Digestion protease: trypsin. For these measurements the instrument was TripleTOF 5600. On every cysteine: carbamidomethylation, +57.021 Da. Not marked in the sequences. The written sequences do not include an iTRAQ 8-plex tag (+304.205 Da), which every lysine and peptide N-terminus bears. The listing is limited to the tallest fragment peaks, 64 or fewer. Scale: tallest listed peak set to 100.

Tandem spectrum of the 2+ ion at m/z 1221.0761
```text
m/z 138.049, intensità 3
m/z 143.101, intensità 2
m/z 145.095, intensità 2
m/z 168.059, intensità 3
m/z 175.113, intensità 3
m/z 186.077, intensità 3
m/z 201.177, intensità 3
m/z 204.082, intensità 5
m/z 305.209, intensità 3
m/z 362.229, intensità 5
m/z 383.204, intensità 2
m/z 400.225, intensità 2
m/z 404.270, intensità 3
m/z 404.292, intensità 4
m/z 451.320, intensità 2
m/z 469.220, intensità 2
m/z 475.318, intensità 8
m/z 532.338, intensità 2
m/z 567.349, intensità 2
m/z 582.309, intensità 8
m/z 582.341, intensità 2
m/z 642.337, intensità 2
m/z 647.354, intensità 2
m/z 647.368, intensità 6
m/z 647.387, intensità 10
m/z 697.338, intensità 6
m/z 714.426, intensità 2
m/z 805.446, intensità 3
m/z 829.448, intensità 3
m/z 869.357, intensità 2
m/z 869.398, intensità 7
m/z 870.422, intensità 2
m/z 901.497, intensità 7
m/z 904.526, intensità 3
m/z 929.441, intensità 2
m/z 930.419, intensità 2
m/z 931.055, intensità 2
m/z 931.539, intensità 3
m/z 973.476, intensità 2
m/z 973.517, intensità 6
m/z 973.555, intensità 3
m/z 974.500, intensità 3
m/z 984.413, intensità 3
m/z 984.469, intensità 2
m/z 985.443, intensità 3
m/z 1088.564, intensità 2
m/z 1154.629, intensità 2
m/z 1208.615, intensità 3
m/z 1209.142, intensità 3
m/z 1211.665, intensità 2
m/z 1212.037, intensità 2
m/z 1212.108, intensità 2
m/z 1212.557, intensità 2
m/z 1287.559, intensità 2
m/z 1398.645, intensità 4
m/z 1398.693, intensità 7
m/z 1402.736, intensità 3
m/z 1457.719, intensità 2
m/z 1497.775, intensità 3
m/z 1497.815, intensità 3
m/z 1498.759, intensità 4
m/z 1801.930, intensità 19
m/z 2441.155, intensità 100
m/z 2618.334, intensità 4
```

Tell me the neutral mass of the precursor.
It comes to 2440.138 Da, via (m/z − 1.00728) × 2.

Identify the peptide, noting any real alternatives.
GIGDGTVSYGMDDGDDIYMR
Chance of being right: 99%
Other candidates: -

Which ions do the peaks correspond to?
469.220 → y3 +YMR
582.309 → y4 +I
697.338 → y5 +D
869.398 → y7 +GD
984.413 → y8 +D
869.357 → y15++
362.229 → b1 +G
475.318 → b2 +I
532.338 → b3 +G
647.368 → b4 +D
805.446 → b6 +GT
973.517 → b8-H2O
1212.037 → prec-H2O++
1212.557 → prec-NH3++

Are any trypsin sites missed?
Count: 0.